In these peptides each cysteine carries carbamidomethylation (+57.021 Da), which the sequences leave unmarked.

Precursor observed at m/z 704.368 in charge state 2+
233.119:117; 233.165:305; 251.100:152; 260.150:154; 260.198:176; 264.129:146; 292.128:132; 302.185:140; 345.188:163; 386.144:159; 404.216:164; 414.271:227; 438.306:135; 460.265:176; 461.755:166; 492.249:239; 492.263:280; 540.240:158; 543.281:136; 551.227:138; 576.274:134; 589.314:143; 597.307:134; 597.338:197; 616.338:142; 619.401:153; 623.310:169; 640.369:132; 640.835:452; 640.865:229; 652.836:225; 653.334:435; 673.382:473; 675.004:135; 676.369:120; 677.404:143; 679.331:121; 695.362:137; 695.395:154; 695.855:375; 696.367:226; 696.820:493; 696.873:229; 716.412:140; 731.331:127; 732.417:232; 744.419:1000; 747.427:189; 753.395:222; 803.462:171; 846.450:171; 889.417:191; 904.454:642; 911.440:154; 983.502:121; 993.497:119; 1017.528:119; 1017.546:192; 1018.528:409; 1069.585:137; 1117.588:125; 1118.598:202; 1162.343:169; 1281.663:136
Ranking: {"QYVLCAATSPAVK": "firm"}
Chemical formula: C62H102N16O19S; Matched intensity: 26%; Bond coverage: 6 of 12; Precursor neutral mass: 1406.721 Da; Residues whose order the peaks leave open: Q1-Y2, A7-S9, P10-K13
Fragment assignments: 744.419 y8; 904.454 y9; 673.382 y7; 695.855 p-NH3²⁺; 414.271 y4; 1017.546 y10; 889.417 b8-H2O; 264.129 a2; 695.362 p-H2O²⁺; 292.128 b2

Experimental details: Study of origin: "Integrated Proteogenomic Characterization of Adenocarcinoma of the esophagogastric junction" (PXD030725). Source species: Homo sapiens. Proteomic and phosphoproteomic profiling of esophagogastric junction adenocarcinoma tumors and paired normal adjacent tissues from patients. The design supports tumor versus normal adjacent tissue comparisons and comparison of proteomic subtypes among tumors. Sample conditions: material: esophagogastric junction tissue. The peptides result from digestion with trypsin. Spectrometer: autoflex.